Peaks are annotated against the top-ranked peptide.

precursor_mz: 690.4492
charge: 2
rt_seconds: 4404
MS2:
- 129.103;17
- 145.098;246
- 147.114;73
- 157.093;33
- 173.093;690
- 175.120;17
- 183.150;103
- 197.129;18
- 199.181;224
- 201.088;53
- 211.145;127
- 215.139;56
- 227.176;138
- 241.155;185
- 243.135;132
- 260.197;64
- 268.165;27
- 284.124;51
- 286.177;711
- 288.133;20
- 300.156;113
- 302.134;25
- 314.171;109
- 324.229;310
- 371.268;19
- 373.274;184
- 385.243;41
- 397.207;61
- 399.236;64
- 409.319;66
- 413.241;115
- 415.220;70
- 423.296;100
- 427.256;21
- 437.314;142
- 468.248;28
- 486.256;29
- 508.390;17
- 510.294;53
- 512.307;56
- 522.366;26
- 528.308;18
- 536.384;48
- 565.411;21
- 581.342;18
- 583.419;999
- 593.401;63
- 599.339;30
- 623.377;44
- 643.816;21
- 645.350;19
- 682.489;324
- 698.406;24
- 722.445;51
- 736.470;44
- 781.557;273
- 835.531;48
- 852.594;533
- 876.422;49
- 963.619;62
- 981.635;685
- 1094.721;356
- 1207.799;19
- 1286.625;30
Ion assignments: y1-H2O = 129.10; a2 = 145.10; y1 = 147.11; b2 = 173.09; internal PI-CO = 183.15; internal VP = 197.13; internal II-CO = 199.18; internal EA = 201.09; internal PI = 211.15; internal IE-CO = 215.14; internal II = 227.18; internal IE = 243.14; y2 = 260.20; b3-H2O = 268.17; b3 = 286.18; internal EAV = 300.16; internal IEA = 314.17; internal PIL = 324.23; internal IEAV = 413.24; internal VPIL = 423.30; internal AIIE = 427.26; internal PILI = 437.31; b5-H2O = 510.29; b5 = 528.31; y5 = 583.42; b6 = 599.34; y6 = 682.49; b7 = 698.41; y7 = 781.56; y8 = 852.59; y9-H2O = 963.62; y9 = 981.64; y10 = 1094.72; y11 = 1207.80
Candidate sequences:
1. TAIIEAVVPILIK: 0.99
Modified residues: none
Molecular formula: C66H118N14O17
Mass error: +2.8 ppm
Bonds covered: 9 of 12
Neutral mass: 1378.884 Da

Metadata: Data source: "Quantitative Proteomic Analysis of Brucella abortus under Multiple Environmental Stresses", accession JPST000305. Organism of origin: Brucella abortus. Conditions of this sample: strain: 104-M; material: cells. The sample was digested using trypsin. Mass spectrometer: Q Exactive.